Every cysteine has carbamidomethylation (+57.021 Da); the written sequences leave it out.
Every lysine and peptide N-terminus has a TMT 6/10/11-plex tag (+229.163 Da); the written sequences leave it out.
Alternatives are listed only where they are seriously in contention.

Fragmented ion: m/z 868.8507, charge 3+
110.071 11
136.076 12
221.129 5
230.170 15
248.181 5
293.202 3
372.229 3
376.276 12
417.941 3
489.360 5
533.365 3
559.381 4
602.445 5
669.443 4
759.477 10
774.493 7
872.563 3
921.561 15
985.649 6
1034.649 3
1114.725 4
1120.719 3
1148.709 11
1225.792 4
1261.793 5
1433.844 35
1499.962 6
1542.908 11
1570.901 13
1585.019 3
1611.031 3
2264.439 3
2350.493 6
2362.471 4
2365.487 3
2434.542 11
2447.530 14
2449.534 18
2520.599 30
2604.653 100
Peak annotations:
376.28: y1 +K
489.36: y2 +L
602.45: y3 +I
774.49: y5 +GD
921.56: y6 +F
1034.65: y7 +I
759.48: b3 +GKD
872.56: b4 +I
985.65: b5 +L
1148.71: b6 +Y
1261.79: b7 +I
1433.84: b9 +GD
1570.90: b10 +H
1120.72: a6
1542.91: a10
110.07: imm. H
136.08: imm. Y
230.17: tag ion
Match: GKDILYIGDHIFGDILK
Conf.: high
Modifications: only the fixed ones; Chemical formula: C114[13C]12H201N24[15N]3O31; Theoretical neutral mass: 2603.5295 Da; Precursor mass error: +0.3 ppm; Share of listed intensity explained: 43%; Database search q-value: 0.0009; Observed mass: 2603.530 Da

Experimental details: Sample origin: Homo sapiens. Sample conditions: material: esophageal biopsy; multiplexed: Barrett's esophagus, paired adjacent normal and non-Barrett's control biopsies. Cleaved with trypsin. The mass spectrometer was Q Exactive HF-X. Fragment m/z values are singly charged equivalents where a charge could be assigned, and as recorded otherwise.